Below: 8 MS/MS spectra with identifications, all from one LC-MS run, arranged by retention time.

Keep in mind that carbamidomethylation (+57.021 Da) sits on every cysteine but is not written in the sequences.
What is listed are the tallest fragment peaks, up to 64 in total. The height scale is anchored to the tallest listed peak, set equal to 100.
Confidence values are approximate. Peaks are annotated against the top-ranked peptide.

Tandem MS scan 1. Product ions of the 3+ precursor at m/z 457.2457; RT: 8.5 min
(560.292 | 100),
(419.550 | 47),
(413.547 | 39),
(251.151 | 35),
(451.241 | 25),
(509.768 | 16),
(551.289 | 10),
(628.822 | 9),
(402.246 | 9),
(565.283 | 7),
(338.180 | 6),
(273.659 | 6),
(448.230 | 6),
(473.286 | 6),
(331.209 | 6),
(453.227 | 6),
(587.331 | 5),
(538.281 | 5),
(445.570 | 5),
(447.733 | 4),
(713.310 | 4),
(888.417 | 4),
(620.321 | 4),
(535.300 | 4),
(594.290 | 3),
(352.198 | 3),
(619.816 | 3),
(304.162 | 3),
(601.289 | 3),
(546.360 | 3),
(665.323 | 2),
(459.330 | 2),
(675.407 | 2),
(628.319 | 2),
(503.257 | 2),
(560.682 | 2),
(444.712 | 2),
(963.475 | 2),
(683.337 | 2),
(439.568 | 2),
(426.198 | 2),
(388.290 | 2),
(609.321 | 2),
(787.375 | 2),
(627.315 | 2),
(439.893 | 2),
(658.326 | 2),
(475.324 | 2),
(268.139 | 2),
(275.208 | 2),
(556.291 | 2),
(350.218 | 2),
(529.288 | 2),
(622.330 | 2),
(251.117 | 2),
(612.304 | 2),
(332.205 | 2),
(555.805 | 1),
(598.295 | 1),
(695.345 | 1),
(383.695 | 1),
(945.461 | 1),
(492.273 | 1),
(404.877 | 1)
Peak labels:
* 273.659 = y4^2+
* 338.180 = y5^2+ +E
* 453.227 = y7^2+ +TE
* 509.768 = y8^2+ +L
* 560.292 = y9^2+ +T
* 628.822 = y10^2+ +H
* 419.550 = y10^3+
* 251.151 = b2 +LH
* 352.198 = b3 +T
* 529.288 = y4-NH3
* 658.326 = y5-NH3
* 787.375 = y6-NH3
* 888.417 = y7-NH3
* 444.712 = y7-NH3^2+
* 551.289 = y9-H2O^2+
* 619.816 = y10-H2O^2+
* 451.241 = p-H2O^3+
* 620.321 = y10-H2O^2+ M+1
Call: LHTLTEESQRR
Probability: 0.99
Next best: none
Calculated monoisotopic mass: 1368.7110 Da
Protein: Adventurous-gliding motility protein Z (aglZ, Q1D823)
Neutral mass: 1368.715 Da

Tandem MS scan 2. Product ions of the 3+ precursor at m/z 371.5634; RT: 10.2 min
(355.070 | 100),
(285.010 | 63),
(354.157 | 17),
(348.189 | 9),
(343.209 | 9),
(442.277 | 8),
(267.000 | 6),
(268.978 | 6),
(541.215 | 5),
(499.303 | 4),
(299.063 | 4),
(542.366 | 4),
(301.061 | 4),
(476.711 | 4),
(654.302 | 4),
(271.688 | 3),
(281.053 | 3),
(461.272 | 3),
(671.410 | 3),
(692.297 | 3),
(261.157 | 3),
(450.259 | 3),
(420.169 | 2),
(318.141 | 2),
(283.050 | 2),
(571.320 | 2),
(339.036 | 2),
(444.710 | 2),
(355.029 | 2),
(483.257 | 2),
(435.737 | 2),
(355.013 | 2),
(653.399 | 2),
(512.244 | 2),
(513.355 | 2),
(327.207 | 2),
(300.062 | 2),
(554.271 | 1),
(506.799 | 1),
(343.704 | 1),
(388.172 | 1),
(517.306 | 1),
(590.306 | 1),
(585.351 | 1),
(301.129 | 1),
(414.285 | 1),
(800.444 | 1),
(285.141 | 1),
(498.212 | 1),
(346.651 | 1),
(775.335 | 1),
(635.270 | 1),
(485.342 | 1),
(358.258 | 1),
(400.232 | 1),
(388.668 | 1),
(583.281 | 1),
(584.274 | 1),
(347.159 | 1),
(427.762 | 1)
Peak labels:
* 485.342 = y4
* 542.366 = y5 +G
* 271.688 = y5^2+
* 671.410 = y6 +E
* 343.209 = b3 +RSV
* 442.277 = b4 +V
* 571.320 = b5 +E
* 653.399 = y6-H2O
* 414.285 = a4
Call: RSVVEGPLKK
Probability: 0.90
Next best: none
Calculated monoisotopic mass: 1111.6713 Da
Protein: Probable ATP-binding protein YbiT (MXAN_3339, Q1D735)
Neutral mass: 1111.668 Da
Looks chimeric with: M(ox)GHAGAIISGGK, charge 3, m/z 372.19; its peaks: y3 261.157, y4 348.189, y5 461.272, b6 541.215, b7 654.302

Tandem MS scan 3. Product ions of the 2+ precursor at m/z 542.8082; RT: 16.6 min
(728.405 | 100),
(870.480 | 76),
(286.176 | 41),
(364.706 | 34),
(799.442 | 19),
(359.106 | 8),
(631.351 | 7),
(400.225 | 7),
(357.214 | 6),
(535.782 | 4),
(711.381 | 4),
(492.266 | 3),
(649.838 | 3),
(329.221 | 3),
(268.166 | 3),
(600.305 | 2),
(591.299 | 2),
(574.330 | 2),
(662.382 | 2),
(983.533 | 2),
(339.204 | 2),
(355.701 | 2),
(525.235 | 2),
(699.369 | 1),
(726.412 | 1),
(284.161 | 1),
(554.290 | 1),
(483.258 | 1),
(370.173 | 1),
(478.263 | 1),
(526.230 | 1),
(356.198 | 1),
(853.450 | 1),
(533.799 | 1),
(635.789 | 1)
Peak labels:
* 574.330 = y5
* 631.351 = y6 +G
* 728.405 = y7 +P
* 364.706 = y7^2+
* 799.442 = y8 +A
* 400.225 = y8^2+
* 870.480 = y9 +A
* 286.176 = b3 +TIA
* 357.214 = b4 +A
* 711.381 = y7-NH3
* 355.701 = y7-H2O^2+
* 853.450 = y9-NH3
* 268.166 = b3-H2O
* 339.204 = b4-H2O
* 329.221 = a4
* 533.799 = p-H2O^2+
* 370.173 = int. PGSQ
* 483.258 = int. PGSQL
* 554.290 = int. PGSQLA
Call: TIAAPGSQLAR
Probability: 0.99
Next best: none
Calculated monoisotopic mass: 1083.6037 Da
Protein: Large ribosomal subunit protein uL10 (rplJ, Q1D7U5)
Neutral mass: 1083.602 Da

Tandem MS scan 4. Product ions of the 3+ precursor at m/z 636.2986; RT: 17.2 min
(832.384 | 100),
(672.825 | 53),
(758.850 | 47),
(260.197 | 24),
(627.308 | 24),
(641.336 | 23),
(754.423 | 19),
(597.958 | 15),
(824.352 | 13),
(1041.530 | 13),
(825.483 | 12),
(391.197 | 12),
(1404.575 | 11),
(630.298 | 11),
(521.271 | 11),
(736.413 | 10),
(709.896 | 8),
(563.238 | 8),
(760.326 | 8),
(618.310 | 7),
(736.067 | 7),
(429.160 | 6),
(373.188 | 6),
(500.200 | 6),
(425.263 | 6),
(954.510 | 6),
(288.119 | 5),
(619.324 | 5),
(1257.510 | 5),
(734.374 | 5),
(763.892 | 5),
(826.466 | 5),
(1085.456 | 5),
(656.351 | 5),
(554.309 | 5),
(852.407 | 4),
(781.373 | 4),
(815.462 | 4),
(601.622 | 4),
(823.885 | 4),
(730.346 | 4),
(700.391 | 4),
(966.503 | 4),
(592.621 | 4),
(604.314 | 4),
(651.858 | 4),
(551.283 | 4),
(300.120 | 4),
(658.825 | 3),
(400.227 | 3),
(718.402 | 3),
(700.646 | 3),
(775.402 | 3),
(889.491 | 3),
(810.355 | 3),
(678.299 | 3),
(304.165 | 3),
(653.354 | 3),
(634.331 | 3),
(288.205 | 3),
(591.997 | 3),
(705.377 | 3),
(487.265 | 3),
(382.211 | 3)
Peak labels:
* 260.197 = y2 +IK
* 653.354 = y5 +TYE
* 672.825 = y11^2+
* 730.346 = y12^2+ +D
* 758.850 = y13^2+ +G
* 832.384 = y14^2+ +F
* 597.958 = y15^3+ +K
* 391.197 = b3 +DKF
* 563.238 = b5 +GD
* 678.299 = b12^2+
* 824.352 = b14^2+ +YE
* 373.188 = b3-H2O
* 630.298 = p-H2O^3+
* 288.119 = int. GET
Call: DKFGDYREGGETYEIK
Probability: 0.90
Next best: none
Calculated monoisotopic mass: 1905.8745 Da
Protein: RND transporter, hydrophobe/amphiphile efflux-1 (HAE1) family (MXAN_2967, Q1D847)
Neutral mass: 1905.874 Da

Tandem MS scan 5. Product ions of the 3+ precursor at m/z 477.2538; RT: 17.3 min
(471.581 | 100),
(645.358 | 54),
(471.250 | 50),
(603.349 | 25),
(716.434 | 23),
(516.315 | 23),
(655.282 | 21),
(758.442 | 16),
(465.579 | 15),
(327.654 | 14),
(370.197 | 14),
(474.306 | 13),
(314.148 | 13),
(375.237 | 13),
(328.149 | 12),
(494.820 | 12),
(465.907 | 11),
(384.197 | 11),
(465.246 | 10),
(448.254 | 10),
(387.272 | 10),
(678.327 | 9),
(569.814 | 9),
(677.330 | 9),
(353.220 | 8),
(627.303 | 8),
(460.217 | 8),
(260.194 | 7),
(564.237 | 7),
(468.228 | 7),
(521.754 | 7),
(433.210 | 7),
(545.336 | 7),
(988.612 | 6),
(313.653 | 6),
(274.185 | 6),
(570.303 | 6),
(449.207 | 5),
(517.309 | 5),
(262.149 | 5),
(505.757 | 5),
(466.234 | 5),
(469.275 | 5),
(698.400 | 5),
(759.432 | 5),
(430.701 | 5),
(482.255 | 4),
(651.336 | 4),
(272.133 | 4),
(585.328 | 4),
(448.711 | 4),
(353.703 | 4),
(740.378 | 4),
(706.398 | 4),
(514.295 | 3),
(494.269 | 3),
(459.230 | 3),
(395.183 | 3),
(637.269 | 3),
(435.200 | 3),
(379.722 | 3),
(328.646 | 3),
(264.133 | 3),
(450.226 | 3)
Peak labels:
* 274.185 = y2 +VR
* 387.272 = y3 +L
* 516.315 = y4 +E
* 645.358 = y5 +E
* 758.442 = y6 +L
* 379.722 = y6^2+
* 448.254 = y7^2+ +H
* 569.814 = y9^2+ +KD
* 651.336 = y10^2+ +Y
* 655.282 = b5-NH3
* 327.654 = b5-H2O^2+
* 328.149 = b5-NH3^2+
* 384.197 = b6-H2O^2+
* 448.711 = b7-H2O^2+
* 449.207 = b7-NH3^2+
* 264.133 = a2
* 471.250 = p-H2O^3+
* 471.581 = p-NH3^3+
* 494.269 = int. KDHL
Call: QYKDHLEELVR
Probability: 0.99
Next best: none
Calculated monoisotopic mass: 1428.7361 Da
Protein: histidine kinase (MXAN_3879, Q1D5L4)
Neutral mass: 1428.740 Da

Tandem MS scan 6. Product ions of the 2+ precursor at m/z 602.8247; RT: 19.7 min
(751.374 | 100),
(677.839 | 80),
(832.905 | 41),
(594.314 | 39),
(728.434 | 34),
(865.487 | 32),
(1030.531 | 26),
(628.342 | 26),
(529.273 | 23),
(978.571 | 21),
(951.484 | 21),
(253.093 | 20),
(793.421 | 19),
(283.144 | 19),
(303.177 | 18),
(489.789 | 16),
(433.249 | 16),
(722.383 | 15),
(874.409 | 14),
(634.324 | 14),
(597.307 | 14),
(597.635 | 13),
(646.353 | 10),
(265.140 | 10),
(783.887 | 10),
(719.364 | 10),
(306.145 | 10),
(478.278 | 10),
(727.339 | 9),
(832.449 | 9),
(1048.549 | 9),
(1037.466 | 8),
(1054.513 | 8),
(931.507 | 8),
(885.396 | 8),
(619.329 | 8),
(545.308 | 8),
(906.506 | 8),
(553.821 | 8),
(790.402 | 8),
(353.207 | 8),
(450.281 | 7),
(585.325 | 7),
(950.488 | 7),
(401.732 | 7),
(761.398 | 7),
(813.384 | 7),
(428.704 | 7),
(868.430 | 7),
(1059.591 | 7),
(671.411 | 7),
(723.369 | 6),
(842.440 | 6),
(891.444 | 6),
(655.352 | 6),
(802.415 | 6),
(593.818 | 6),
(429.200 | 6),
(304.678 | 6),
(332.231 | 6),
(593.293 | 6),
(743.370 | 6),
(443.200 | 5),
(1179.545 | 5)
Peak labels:
* 1048.549 = y9
* 655.352 = b6
* 802.415 = b7 +F
* 1030.531 = b9 +ID
* 593.818 = p-H2O^2+
* 594.314 = p-NH3^2+
Call: RAELQGFIDR
Probability: 0.90
Next best: none
Calculated monoisotopic mass: 1203.6360 Da
Protein: Probable ATP-binding protein YbiT (MXAN_3339, Q1D735)
Neutral mass: 1203.635 Da
Looks chimeric with: AAYFSGRPDVDVPEQR, charge 3, m/z 602.96; its peaks: y2 303.177, b3 306.145, y4 529.273, y5 628.342, y6 743.370, y7 842.440, y9 1054.513, b11 1179.545

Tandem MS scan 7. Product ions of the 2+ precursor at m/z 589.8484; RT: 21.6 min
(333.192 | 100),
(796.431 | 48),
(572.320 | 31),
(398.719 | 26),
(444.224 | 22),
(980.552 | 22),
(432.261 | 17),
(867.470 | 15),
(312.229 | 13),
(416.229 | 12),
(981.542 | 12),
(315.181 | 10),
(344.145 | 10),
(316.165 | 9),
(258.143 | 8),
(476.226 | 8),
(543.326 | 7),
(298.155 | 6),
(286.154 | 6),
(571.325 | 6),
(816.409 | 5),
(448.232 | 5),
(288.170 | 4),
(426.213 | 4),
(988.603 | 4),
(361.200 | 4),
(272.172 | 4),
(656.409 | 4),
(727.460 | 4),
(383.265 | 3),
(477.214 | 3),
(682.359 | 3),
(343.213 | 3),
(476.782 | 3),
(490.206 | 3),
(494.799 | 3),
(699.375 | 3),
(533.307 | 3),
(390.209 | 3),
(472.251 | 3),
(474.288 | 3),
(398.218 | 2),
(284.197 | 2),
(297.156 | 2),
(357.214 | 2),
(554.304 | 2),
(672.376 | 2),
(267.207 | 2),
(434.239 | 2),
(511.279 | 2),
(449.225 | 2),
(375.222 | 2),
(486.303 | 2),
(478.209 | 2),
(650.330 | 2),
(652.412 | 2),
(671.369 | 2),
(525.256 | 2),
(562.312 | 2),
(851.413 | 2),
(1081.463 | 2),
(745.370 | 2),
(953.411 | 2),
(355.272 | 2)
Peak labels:
* 272.172 = y2 +PR
* 543.326 = y5 +AVT
* 656.409 = y6 +L
* 258.143 = b2 +EK
Call: EKPAPLAVTPR
Probability: 0.90
Next best: none
Calculated monoisotopic mass: 1177.6819 Da
Protein: DNA polymerase I (polA, Q1D7R1)
Neutral mass: 1177.682 Da

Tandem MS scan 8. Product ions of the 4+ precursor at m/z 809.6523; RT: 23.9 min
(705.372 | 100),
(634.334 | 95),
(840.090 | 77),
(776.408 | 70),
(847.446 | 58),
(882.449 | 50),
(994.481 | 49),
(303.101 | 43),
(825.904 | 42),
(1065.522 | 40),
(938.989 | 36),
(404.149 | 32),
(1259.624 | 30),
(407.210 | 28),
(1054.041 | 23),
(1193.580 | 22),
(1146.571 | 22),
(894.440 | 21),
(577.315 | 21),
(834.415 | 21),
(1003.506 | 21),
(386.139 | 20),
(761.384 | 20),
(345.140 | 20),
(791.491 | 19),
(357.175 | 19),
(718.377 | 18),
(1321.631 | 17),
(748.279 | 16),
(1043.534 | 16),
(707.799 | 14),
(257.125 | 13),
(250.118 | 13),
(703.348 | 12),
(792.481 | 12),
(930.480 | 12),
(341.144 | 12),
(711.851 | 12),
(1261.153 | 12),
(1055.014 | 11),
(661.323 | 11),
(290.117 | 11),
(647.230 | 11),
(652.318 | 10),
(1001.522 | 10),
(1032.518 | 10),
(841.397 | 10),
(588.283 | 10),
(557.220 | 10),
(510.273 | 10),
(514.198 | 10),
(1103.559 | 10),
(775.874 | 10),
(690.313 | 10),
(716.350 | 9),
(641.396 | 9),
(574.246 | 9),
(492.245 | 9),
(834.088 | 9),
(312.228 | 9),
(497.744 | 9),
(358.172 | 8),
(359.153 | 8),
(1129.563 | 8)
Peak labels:
* 1043.534 = y9
* 711.851 = y12^2+ +QNH
* 761.384 = y13^2+ +V
* 825.904 = y14^2+ +E
* 882.449 = y15^2+ +L
* 938.989 = y16^2+ +L
* 1003.506 = y17^2+ +E
* 1054.041 = y18^2+ +T
* 1146.571 = y20^2+ +GQ
* 1259.624 = y22^2+ +PE
* 840.090 = y22^3+
* 894.440 = y23^3+ +Y
* 312.228 = b3 +VVL
* 718.377 = b6 +ENY
* 1129.563 = b10
* 930.480 = y16-NH3^2+
* 290.117 = int. MGT
* 357.175 = int. LEN
Call: VVLENYPEGQTELLEVQNHPQKPEMGTR
Probability: 0.90
Next best: none
Calculated monoisotopic mass: 3234.5979 Da
Protein: Glutamine--tRNA ligase (glnS, Q1D9U0)
Neutral mass: 3234.580 Da

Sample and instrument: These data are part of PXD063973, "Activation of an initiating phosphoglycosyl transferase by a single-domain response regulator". Taxonomy: Myxococcus xanthus DK 1622. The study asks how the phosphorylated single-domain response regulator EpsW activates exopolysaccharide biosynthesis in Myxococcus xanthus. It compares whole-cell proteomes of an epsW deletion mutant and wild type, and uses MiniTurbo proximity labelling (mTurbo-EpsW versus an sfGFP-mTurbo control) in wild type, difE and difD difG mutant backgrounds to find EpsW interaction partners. Experimental condition: strain: DK1622 background; material: cells. Protease: trypsin. Recorded with HCD fragmentation (instrument: Orbitrap Exploris 480).